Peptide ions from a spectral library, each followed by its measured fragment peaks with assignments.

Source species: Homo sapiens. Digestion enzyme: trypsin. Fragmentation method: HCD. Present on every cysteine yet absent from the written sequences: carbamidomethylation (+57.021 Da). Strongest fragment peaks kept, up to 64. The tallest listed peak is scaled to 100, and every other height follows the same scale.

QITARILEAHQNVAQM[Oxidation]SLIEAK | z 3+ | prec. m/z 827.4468
101.071 12 a1
110.071 100 Imm-H
129.102 36 y1-H2O
130.086 17 y1-NH3
147.112 58 y1
174.619 14
197.128 14
214.154 41 a2
218.150 75 y2
232.629 12
307.094 12
313.803 12
329.184 34 y3-H2O
347.194 46 y3
378.347 12
433.401 12
441.257 13
460.276 12 y4
531.886 12
553.330 13
567.336 22 b10^2+
587.287 12
604.312 12
617.357 12
631.364 34 b11^2+
686.169 14
688.385 41 b12^2+
723.917 13
737.907 45 b13^2+
738.427 29
773.446 21 b14^2+
787.564 12
806.125 13 precursor-CH4SO^3+
806.472 20
816.978 13
925.554 45 b8
926.571 14
935.511 22 y8
942.556 33
946.007 14
954.509 13 b17^2+
979.565 14 b9-NH3
983.342 17
996.585 75 b9
997.611 28
998.717 12
1002.552 20
1006.531 65 y9
1011.061 22 b18^2+
1068.089 20
1105.641 31
1133.652 60 b10
1134.687 30
1144.728 13
1155.678 20
1173.279 13
1219.678 32
1278.972 14
1347.749 28
1368.604 13
1399.094 21
1483.734 12
1519.915 14
1934.841 17
ID confidence: very strong, 99%

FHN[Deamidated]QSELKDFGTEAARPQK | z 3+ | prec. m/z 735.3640
110.072 4 Imm-H
120.081 3 Imm-F
129.103 17 y1-H2O
136.076 2
166.061 6
187.107 3
198.089 3
212.120 3
226.121 3 internal-PQ
241.068 3
244.130 4 internal-KD
249.160 3
255.020 5
257.141 14 a2
268.108 24
284.010 3
285.135 77 b2
285.164 5
288.041 3
303.147 5
313.025 20
315.038 3
372.225 7 y3
400.162 15 b3
405.456 3
452.881 4
454.672 3
461.707 3
528.329 4 y4
530.873 3
550.754 5 b9^2+
552.794 12 y10^2+
599.362 5 y5
608.322 3
624.288 3 b10^2+
668.370 4
670.400 14 y6
680.677 6
686.337 22 y18^3+
686.677 35 y18^3+ M+1
694.318 6 b12-H2O^2+
723.689 12
729.365 23 precursor-H2O^3+
731.401 5
744.303 5 b6
799.441 6 y7
816.375 4
838.937 5 y15^2+
849.442 5
857.383 11 b7
887.435 4
893.954 4 y16-H2O^2+
894.447 13 y16-NH3^2+
900.504 6 y8
901.491 5
902.963 19 y16^2+
917.441 4
951.474 14 y17-H2O^2+
951.969 24 y17-NH3^2+
957.516 27 y9
960.479 100 y17^2+
1104.587 12 y10
1219.614 17 y11
2035.284 4
ID confidence: very strong, 99%

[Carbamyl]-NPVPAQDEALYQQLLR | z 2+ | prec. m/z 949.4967
197.128 9 internal-PV
212.102 3
227.113 10 a2
255.108 47 b2
255.191 5
283.181 3
288.202 4 y2
297.155 8 internal-PAQ
309.155 3
311.171 7
326.182 12 a3
354.176 16 b3
397.230 3
401.286 3 y3
412.181 7 internal-PAQD
446.314 6
456.274 3
482.318 4
510.313 8
517.352 4
529.344 5 y4
541.224 4 internal-PAQDE
564.277 4
581.349 5
612.259 4 internal-PAQDEA
645.410 6
657.404 8 y5
693.318 3
697.430 5
709.410 6
725.346 5
734.384 7
758.497 6
764.395 6 y13-NH3^2+
772.905 66 y13^2+
820.466 16 y6
822.498 6
870.966 14 y15^2+
885.516 4
892.416 7
896.531 10
899.455 4
910.546 4
914.493 12
917.517 15
923.542 67
927.481 10
933.551 8 y7
935.578 4
963.453 12
1004.586 8 y8
1012.538 5
1076.536 14
1133.629 8 y9
1189.623 8
1248.658 11 y10
1317.681 6
1324.718 4
1376.717 6 y11
1388.720 11
1447.753 4 y12
1544.804 100 y13
1615.849 5
1714.909 5
ID confidence: strong, 90%

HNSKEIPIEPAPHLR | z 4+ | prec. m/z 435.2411
100.076 4
102.056 17 Imm-E
110.072 100 Imm-H
120.081 19
129.066 8
129.103 74
130.086 8
136.076 5
141.102 16 internal-PA-CO
145.097 4
147.113 13
149.023 11
169.097 9 internal-PA
173.129 17
175.119 32 y1
183.149 98 internal-IP-CO
195.113 5
197.129 4
207.088 5
211.144 38 internal-IP
213.135 8 y3^2+
215.140 17
226.120 9
226.155 13
235.083 7 b2-NH3
235.120 21 internal-PH
240.135 8
244.166 12
252.109 34 b2
261.661 29 y4^2+
264.156 10
288.204 14 y2
289.636 17 b5-H2O^2+
291.120 9
298.643 12 b5^2+
327.168 4
339.141 8 b3
340.187 18 internal-EIP
341.187 22
343.866 9 y9^3+
345.706 13 y6^2+
355.184 5 b6^2+
356.168 12
401.221 22 y7-H2O^2+
425.266 17 y3
441.210 8
446.258 6
455.741 4
467.237 8 b4
505.288 11 y4-NH3
522.315 64 y4
539.292 4
563.281 8
578.269 24 b5-H2O
579.263 4
593.352 14 y5
596.279 9 b5
690.405 83 y6
709.361 5 b6
801.438 8 y7-H2O
819.449 27 y7
820.435 9
910.471 12
932.528 5 y8
ID confidence: very strong, 99%

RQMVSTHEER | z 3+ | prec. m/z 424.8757
102.055 3 Imm-E
104.053 5 Imm-M
110.072 100 Imm-H
112.087 3 Imm-R-NH3
115.087 3
129.102 6
130.086 3
143.082 2
147.113 4
157.109 2 y1-H2O
171.077 2
175.119 8 y1
194.610 2
195.088 2
204.134 3
210.278 18
225.098 5
253.093 3
258.169 3
267.109 3 internal-HE
274.187 2
275.125 2
285.167 9 b2
285.635 21 y4^2+
291.166 5
301.658 2 b5^2+
304.161 12 y2
336.158 3 y5^2+
340.125 4
358.149 2
362.203 3
379.675 3 y6^2+
388.212 2 a3
402.246 3
406.713 4
411.705 2 b7-H2O^2+
412.868 6
413.532 3
415.194 2 y3-H2O
416.207 17 b3
418.870 6 precursor-H2O^3+
420.710 3 b7^2+
433.204 23 y3
433.240 2
477.185 2
485.233 2 b8^2+
487.282 3 a4
515.276 10 b4
549.754 2 b9^2+
570.263 21 y4
574.313 2 a5
584.298 8 b5-H2O
588.216 2
602.308 9 b5
606.228 4
659.330 3
671.311 8 y5
675.361 5 a6
685.345 6 b6-H2O
703.356 14 b6
722.323 2
743.288 3
758.343 13 y6
857.411 2 y7
ID confidence: very strong, 99%